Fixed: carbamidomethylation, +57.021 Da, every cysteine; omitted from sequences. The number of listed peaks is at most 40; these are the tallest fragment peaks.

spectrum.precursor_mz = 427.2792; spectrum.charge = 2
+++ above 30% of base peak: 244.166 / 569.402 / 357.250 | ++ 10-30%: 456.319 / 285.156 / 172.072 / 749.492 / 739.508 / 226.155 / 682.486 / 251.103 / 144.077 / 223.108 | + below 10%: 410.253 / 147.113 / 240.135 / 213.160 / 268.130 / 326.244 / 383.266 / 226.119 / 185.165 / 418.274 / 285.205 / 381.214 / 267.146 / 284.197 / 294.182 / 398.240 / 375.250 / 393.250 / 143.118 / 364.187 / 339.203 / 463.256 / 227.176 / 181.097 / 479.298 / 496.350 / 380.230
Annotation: 244.166 y2 | 569.402 y5 | 357.250 y3 | 456.319 y4 | 285.156 b3 | 172.072 b2 | 739.508 y7 | 226.155 y2-H2O | 682.486 y6 | 144.077 a2 | 147.113 y1 | 213.160 internal-LV | 268.130 b3-NH3 | 326.244 internal-LLV | 383.266 internal-GLLV | 185.165 internal-LV-CO | 418.274 parent-H2O 2+ | 285.205 y5 2+ | 381.214 b4-NH3 | 267.146 b3-H2O | 284.197 internal-GLL | 398.240 b4 | 227.176 internal-LL | 479.298 b5-H2O | 380.230 b4-H2O
Matches:
1. NGLLVLPK, 0.99
Monoisotopic mass: 852.5433 Da
Intensity explained: 82%
Bond coverage: 7 of 7
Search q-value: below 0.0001
Source protein: Fanconi anemia group J protein (BRIP1, Q9BX63)
Location: 568-575

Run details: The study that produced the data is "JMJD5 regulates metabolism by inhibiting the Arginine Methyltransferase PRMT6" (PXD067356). Species in the dataset: Homo sapiens and Mus musculus. Recorded for this sample: genotype: JMJD5 catalytically dead mutant. Proteolytic enzyme: trypsin. Setup: Orbitrap Fusion Lumos, HCD.